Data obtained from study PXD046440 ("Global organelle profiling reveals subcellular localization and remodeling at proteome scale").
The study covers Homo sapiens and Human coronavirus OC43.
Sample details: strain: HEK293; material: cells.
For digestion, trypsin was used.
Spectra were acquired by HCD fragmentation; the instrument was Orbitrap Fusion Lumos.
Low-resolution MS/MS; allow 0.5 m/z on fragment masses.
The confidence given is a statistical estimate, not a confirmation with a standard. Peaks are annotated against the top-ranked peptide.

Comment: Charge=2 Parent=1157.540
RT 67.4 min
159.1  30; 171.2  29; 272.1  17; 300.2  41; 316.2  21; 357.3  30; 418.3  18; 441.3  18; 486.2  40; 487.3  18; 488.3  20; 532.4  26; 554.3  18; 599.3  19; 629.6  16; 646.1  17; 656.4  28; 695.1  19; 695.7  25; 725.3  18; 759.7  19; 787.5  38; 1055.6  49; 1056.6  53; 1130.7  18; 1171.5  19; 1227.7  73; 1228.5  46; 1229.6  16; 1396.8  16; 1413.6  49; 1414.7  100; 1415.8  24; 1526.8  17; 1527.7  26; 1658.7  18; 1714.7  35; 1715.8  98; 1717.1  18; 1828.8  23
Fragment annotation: nothing assigned
Suggested sequence: no reliable match
Observed mass: 2313.065 Da